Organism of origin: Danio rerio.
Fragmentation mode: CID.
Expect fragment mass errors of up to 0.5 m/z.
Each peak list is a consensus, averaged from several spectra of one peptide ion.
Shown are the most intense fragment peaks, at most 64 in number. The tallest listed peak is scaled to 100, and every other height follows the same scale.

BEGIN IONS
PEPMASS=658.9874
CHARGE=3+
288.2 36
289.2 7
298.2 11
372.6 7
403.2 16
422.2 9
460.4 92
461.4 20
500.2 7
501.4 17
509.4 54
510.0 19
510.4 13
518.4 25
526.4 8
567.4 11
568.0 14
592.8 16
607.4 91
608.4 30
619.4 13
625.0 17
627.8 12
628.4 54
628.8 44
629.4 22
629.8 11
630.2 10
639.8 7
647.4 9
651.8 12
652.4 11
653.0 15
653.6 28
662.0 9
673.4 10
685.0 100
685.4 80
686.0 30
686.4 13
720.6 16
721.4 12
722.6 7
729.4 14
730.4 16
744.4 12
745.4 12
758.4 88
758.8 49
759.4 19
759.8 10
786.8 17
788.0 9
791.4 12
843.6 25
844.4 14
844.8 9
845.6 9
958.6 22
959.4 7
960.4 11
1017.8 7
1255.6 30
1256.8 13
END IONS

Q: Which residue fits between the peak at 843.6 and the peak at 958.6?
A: Here the gap is 115.0, a match for aspartate (D) with its residue mass of 115.0.

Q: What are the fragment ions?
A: 288.2: y2 | 403.2: y3 | 460.4: y4 | 461.4: y4 isotope | 509.4: y9(2+) | 518.4: b4 | 592.8: b10(2+) | 607.4: y5 | 608.4: y5 isotope | 619.4: b11-18(2+) | 628.4: b11(2+) | 685.0: b12(2+) | 720.6: y6 | 729.4: y13(2+) | 744.4: b6 | 758.4: b13(2+) | 791.4: y7 | 843.6: b7 | 844.4: b7 isotope | 958.6: b8 | 959.4: b8 isotope | 1017.8: y9 | 1255.6: b11

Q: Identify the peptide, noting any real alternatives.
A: QIEM(+15.99)PEVDPEAIFGDLR
ID confidence: confident, 99%
Lower-ranked matches: none in contention

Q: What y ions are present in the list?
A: y2, y3, y4, y5, y6, y7, y9 and y13.

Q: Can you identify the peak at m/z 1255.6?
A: The peak at m/z 1255.6 is assigned to b11, which represents the first 11 residues (QIEMPEVDPEA), charge 1+.

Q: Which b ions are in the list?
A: b4, b6, b7, b8, b10, b11, b12 and b13.

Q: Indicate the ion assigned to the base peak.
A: The ion at m/z 685.0 is b12(2+), corresponding to the first 12 residues (QIEMPEVDPEAI), charge 2+.